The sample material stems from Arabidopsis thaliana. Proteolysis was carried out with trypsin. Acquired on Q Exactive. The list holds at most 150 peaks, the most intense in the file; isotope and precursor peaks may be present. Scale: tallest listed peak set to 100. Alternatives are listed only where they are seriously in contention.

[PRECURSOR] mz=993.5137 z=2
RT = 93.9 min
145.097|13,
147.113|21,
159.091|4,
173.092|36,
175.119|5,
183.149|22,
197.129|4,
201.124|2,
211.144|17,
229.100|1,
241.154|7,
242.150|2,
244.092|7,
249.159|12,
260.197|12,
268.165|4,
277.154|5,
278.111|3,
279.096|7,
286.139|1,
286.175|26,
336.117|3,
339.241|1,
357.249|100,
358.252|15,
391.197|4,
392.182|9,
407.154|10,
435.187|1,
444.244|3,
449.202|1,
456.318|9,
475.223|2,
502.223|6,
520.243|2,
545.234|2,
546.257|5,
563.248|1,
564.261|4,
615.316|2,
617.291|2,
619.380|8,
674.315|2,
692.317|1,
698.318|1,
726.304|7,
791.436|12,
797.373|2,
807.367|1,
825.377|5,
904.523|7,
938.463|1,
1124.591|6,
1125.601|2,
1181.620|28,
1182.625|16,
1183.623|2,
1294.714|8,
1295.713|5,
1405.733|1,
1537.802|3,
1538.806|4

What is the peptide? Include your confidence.
TALYDQLGGYLGDYVPLK
Certainty: 99%
Alternative assignments: -

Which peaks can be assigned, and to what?
357.249 = y3, 173.092 = b2, 1181.620 = y11, 286.175 = b3, 183.149 = int(PL-28), 147.113 = y1, 211.144 = int(PL), 1182.625 = y11 13C, 358.252 = y3 13C, 145.097 = a2, 791.436 = y7, 249.159 = int(LY-28), 260.197 = y2, 407.154 = int(YDQ), 392.182 = int(LYD), 456.318 = y4, 1294.714 = y12, 619.380 = y5, 244.092 = int(DQ), 279.096 = int(YD), 904.523 = y8, 1124.591 = y10, 546.257 = b5-18, 277.154 = int(LY), 1295.713 = y12 13C, 391.197 = int(LGGY), 564.261 = b5, 197.129 = int(VP), 1538.806 = y14 13C, 268.165 = b3-18, 336.117 = int(GDY), 1537.802 = y14, 278.111 = int(GGY), 242.150 = int(QL), 674.315 = b6-18, 1125.601 = y10 13C, 1183.623 = y11 13C2, 520.243 = int(LYDQ), 449.202 = int(YLGD), 692.317 = b6, 1405.733 = y13-17, 339.241 = y3-18, 435.187 = int(GDYV), 286.139 = int(LGD)